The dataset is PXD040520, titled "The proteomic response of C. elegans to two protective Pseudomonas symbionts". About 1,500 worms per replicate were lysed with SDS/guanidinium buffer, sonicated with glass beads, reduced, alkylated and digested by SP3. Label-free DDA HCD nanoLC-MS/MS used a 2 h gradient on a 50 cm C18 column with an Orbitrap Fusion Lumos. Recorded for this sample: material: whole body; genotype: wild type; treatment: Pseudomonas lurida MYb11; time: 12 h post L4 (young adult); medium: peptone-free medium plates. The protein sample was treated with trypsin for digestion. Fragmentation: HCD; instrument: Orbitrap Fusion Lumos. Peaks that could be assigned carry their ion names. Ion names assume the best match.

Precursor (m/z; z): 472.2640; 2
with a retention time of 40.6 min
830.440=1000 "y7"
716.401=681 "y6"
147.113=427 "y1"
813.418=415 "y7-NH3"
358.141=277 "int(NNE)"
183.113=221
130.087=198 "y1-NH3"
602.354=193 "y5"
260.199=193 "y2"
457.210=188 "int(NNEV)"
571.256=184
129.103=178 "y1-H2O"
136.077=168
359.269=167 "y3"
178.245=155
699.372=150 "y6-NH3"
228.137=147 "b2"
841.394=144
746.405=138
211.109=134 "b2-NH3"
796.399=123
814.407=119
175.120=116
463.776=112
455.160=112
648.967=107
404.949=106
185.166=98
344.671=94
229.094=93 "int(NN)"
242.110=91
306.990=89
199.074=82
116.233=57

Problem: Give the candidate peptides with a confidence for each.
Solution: LNNNEVIK
Match confidence: 99%

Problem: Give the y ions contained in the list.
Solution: y1, y2, y3, y5, y6 and y7.